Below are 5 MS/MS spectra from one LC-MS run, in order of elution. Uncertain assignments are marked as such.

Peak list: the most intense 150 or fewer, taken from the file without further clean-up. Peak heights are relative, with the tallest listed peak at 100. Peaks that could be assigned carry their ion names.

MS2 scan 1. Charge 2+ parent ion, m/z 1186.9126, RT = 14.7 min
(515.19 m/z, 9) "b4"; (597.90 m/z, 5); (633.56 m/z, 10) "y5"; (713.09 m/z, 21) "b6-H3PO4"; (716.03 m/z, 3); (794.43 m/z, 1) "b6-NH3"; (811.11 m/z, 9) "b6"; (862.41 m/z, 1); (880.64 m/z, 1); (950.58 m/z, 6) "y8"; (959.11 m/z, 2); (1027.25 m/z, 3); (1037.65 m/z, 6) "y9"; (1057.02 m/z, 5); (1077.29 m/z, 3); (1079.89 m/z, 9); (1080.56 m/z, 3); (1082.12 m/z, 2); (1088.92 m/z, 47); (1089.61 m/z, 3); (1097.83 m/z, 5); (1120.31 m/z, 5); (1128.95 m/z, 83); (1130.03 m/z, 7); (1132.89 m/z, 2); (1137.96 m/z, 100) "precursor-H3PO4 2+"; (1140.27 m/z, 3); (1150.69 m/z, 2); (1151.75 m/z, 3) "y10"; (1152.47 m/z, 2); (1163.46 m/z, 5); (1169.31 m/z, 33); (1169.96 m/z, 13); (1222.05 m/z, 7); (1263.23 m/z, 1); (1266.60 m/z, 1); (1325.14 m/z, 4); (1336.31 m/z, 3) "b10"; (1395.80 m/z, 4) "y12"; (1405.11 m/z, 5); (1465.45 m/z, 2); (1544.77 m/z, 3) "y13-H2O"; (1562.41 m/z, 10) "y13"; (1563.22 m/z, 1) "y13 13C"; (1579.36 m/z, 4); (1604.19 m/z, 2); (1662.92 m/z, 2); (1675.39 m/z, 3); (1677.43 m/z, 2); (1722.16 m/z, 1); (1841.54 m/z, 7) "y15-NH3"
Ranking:
1) RENDT[Phospho]DS[Phospho]EDNSSETSNQER: good, 85%
Chemical formula: C81H131N29O50P2
Calculated monoisotopic mass: 2371.8075 Da
Intensity explained: 41%
Source protein: Cullin-4B (Cul4b, A2A432)
Observed mass: 2371.811 Da

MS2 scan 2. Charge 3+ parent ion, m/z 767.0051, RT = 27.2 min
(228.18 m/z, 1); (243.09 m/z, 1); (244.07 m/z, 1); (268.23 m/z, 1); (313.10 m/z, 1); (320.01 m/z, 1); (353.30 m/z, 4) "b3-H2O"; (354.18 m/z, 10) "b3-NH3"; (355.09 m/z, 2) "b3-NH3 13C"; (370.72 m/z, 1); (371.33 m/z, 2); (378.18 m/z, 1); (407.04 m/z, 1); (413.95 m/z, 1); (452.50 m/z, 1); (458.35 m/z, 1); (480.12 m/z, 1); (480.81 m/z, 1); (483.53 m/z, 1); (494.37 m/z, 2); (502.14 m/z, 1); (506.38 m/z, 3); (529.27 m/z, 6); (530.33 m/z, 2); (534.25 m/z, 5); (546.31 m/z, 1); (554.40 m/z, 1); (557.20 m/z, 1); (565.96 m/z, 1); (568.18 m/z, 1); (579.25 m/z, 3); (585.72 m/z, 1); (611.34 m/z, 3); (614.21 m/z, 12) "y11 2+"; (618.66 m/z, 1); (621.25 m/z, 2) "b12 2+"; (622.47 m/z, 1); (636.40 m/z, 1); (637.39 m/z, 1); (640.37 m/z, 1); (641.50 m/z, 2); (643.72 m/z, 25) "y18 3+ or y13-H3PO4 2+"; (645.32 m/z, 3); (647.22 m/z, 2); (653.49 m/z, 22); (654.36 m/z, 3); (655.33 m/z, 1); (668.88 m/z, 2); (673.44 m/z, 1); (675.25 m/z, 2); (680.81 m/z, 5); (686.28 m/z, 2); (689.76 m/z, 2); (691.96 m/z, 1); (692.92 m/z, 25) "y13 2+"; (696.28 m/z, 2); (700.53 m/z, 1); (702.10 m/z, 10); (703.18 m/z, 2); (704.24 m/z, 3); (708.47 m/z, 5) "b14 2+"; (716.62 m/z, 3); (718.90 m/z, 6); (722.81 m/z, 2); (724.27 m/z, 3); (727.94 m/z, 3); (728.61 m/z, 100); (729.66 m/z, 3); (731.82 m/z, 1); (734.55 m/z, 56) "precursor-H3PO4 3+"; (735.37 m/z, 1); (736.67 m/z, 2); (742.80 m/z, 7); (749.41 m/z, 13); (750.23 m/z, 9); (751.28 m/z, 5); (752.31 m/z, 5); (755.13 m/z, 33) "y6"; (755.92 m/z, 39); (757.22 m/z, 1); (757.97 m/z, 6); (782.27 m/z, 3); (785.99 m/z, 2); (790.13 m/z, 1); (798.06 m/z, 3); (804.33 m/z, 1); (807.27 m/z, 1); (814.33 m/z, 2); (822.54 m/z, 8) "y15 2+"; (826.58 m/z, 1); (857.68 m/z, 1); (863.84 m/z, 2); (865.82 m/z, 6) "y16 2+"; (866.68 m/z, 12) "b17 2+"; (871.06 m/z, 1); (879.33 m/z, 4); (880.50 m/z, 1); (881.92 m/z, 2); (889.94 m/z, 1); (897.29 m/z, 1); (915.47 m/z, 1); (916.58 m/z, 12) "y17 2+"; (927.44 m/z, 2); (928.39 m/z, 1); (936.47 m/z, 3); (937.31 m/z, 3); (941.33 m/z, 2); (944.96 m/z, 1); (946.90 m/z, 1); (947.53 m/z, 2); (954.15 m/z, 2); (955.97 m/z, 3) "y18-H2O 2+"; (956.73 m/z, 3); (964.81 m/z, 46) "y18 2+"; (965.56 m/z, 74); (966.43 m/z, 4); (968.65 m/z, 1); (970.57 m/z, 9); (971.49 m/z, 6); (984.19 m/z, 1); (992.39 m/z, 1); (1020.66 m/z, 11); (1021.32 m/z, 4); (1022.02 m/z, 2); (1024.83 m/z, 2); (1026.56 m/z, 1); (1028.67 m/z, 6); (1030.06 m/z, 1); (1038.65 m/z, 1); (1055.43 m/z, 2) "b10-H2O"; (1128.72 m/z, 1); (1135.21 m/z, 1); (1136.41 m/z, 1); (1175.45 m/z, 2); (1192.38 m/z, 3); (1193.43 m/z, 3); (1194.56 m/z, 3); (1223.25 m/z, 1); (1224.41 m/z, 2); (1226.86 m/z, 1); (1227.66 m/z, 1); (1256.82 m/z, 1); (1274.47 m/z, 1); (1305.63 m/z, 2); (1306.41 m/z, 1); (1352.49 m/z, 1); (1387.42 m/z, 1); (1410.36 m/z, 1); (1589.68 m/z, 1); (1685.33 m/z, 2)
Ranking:
1) QNQPTSC[Carbamidomethyl]VSAPASSETSRS[Phospho]PK: tentative, 50%
2) QNQPTSC[Carbamidomethyl]VSAPASS[Phospho]ETSRSPK: speculative, 20%
3) QNQPTSC[Carbamidomethyl]VSAPASSETS[Phospho]RSPK: speculative, 15%
4) QNQPTSC[Carbamidomethyl]VSAPASSET[Phospho]SRSPK: speculative, 10%
Source protein: E3 SUMO-protein ligase RanBP2 (Ranbp2, Q9ERU9)
Observed mass: 2297.993 Da

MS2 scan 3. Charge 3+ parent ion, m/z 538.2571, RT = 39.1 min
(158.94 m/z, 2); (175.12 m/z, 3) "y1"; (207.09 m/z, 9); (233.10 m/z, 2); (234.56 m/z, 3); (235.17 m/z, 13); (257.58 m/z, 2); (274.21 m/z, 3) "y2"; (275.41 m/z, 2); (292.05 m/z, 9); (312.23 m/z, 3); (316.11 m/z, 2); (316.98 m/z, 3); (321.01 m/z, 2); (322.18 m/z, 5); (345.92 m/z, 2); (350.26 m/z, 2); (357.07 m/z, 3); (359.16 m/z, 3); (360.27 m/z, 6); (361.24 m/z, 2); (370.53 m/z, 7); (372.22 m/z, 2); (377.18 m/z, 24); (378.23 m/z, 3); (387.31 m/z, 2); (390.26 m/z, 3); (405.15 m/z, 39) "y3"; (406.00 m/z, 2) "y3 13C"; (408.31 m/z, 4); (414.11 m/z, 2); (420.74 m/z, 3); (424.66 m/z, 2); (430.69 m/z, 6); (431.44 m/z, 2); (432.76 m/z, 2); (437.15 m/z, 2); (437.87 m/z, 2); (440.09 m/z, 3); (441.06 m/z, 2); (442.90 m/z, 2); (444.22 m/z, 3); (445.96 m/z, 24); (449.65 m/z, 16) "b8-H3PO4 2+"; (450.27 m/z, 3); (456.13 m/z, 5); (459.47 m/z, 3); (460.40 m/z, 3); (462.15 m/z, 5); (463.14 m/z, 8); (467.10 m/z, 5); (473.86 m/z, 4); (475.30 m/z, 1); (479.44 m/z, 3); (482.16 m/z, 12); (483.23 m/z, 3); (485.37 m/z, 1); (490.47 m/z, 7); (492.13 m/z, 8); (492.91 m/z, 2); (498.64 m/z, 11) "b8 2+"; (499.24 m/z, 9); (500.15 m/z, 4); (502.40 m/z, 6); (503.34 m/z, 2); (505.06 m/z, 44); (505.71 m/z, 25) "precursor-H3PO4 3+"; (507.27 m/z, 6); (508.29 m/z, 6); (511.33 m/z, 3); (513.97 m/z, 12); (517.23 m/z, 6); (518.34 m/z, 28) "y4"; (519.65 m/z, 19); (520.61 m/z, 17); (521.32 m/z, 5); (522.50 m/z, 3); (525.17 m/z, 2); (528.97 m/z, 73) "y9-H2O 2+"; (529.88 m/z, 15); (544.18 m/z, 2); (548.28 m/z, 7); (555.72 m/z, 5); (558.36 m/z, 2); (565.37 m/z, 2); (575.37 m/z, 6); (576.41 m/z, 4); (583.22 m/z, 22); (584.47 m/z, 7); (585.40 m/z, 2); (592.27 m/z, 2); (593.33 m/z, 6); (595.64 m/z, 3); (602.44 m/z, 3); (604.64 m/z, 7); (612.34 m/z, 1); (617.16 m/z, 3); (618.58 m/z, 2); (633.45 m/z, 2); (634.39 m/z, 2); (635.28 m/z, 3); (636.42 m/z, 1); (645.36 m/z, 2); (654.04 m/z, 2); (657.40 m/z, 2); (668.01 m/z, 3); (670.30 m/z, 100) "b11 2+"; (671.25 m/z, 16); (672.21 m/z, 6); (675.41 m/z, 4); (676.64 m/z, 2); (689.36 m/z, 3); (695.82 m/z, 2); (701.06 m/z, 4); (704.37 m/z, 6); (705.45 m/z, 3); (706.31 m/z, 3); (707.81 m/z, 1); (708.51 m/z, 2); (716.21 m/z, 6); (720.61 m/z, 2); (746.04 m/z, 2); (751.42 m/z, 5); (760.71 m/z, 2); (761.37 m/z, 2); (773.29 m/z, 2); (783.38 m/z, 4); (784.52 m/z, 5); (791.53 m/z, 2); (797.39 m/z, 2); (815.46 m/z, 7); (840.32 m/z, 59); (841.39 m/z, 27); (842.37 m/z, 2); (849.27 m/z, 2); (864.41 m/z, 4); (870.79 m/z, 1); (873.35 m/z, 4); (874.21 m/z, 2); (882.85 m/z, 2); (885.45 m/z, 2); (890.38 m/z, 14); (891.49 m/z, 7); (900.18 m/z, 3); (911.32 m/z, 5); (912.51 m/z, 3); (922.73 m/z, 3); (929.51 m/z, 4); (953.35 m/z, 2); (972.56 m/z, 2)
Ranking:
1) S[Phospho]QSREEQAVLMVR: fair, 75%
2) SQS[Phospho]REEQAVLMVR: speculative, 20%
Source protein: GAS2-like protein 1 (Gas2l1, Q8JZP9)
Observed mass: 1611.749 Da

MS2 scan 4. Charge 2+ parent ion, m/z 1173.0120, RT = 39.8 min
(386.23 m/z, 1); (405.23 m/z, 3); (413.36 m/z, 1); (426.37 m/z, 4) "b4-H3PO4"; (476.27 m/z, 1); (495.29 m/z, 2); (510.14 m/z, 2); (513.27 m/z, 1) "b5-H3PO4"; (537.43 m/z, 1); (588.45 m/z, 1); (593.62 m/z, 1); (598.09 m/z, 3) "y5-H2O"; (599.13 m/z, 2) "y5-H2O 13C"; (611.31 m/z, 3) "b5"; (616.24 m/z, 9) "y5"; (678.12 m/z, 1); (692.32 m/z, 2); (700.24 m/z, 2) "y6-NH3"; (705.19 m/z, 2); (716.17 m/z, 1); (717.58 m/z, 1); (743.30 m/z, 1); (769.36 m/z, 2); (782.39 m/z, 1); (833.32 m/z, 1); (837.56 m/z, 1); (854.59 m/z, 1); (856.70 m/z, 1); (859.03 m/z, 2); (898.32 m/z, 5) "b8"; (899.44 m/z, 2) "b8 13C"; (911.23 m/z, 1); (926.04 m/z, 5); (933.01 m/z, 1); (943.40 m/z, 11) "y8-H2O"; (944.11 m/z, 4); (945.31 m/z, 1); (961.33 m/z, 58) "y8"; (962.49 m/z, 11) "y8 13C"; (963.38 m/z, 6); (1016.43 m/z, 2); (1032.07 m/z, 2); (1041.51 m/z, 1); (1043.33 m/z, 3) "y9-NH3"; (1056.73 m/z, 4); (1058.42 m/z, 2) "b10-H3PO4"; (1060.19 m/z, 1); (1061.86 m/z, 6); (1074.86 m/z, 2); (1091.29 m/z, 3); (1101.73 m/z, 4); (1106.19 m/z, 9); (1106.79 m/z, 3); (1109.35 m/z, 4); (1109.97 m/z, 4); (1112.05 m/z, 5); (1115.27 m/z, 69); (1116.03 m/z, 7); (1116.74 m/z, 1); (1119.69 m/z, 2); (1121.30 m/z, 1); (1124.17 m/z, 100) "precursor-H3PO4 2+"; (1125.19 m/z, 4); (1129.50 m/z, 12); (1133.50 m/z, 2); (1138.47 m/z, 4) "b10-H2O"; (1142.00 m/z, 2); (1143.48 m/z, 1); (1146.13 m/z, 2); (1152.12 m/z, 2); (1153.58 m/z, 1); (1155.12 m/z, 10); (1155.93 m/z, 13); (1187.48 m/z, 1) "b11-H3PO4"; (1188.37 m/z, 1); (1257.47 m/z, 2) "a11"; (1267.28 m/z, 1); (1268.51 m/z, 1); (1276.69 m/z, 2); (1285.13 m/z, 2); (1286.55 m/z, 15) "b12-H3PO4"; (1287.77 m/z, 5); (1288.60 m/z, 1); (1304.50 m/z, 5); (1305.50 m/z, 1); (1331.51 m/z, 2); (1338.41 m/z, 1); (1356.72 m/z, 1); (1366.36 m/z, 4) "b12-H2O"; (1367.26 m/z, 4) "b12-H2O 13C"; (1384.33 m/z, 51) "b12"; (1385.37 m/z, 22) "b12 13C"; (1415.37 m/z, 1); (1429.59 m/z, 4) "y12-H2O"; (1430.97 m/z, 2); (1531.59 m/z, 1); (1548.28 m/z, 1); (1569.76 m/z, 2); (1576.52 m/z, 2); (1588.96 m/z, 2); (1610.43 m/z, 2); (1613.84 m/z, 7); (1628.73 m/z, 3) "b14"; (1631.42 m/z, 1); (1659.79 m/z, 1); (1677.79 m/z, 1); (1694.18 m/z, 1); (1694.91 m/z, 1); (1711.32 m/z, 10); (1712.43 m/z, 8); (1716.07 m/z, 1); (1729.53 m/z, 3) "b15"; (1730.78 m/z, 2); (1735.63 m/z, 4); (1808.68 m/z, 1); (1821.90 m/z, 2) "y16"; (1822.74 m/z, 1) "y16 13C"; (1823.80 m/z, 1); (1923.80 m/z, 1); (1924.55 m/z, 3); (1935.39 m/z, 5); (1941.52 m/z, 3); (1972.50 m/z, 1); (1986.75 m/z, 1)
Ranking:
1) RS[Phospho]SISGTEEEEVPFTPDEQK: tentative, 45%
2) RSS[Phospho]ISGTEEEEVPFTPDEQK: tentative, 45%
3) RSSIS[Phospho]GTEEEEVPFTPDEQK: speculative, 5%
Observed mass: 2344.009 Da

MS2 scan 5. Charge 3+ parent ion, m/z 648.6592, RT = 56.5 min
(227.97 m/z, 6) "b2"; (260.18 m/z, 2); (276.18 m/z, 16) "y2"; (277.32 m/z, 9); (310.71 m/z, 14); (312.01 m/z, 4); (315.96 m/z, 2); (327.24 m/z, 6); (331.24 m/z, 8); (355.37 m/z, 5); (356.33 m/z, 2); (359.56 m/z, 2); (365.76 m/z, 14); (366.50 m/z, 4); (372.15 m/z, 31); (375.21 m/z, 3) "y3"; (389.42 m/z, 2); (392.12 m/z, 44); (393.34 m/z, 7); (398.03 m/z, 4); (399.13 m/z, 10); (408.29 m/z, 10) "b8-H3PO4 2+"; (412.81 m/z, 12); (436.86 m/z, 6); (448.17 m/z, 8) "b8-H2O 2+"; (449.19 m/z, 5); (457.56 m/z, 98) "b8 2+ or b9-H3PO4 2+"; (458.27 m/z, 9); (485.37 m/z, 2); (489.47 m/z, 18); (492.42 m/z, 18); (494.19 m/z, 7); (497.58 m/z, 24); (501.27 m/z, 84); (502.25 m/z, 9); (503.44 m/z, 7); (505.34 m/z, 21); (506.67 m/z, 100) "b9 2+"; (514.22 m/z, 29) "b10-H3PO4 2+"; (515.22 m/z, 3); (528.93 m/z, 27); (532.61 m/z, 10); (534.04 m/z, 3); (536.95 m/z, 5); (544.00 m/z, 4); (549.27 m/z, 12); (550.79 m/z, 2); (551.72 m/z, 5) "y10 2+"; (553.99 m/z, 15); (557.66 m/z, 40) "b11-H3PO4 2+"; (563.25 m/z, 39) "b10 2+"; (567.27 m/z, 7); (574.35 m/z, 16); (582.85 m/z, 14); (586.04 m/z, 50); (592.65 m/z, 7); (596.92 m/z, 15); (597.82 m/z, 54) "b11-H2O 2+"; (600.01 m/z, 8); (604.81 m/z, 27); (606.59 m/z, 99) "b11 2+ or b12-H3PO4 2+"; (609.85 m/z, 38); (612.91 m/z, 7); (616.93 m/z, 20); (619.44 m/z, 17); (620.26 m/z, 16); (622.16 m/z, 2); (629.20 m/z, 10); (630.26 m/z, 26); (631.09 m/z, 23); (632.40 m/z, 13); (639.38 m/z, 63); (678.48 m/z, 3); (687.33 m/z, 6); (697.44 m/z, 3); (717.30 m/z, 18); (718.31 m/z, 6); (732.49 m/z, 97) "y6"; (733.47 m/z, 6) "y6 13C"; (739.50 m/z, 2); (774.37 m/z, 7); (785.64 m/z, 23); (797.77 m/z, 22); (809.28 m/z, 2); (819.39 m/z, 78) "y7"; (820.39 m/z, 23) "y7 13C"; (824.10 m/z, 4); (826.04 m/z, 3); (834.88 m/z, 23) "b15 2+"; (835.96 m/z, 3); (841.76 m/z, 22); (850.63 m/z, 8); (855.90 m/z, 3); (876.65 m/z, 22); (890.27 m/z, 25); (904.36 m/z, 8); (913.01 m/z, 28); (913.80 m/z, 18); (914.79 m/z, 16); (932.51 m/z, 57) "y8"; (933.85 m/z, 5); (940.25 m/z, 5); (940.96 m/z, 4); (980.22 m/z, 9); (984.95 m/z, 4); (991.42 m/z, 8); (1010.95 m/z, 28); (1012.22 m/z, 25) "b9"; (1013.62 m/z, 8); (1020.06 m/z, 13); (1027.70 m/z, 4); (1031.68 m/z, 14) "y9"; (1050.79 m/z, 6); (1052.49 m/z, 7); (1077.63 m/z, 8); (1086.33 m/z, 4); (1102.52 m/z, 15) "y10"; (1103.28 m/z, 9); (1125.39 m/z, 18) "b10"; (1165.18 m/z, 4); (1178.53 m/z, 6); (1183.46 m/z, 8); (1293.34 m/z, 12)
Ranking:
1) RASSC[Carbamidomethyl]S[Phospho]LAVISPFLVEK: tentative, 40%
2) RASS[Phospho]C[Carbamidomethyl]SLAVISPFLVEK: speculative, 30%
3) RAS[Phospho]SC[Carbamidomethyl]SLAVISPFLVEK: speculative, 30%
Source protein: Receptor-interacting serine/threonine-protein kinase 2 (Ripk2, P58801)
Observed mass: 1942.956 Da

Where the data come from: The biological material was derived from Mus musculus. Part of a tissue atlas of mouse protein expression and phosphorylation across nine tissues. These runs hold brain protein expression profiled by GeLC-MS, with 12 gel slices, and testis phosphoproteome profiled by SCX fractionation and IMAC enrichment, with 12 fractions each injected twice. Tissue protein extracts separated by SDS-PAGE (65 µg), gel slices digested in-gel with trypsin; phosphopeptides enriched by SCX fractionation and IMAC; LC-MS/MS on LTQ-Velos-Orbitrap. Sample details: run type: fraction series; material: testis; extract: phosphopeptides, SCX-IMAC enrichment; fraction: 8. Protein cleavage by trypsin. Note that fragmentation was by CID. Expect fragment mass errors of up to 0.5 m/z.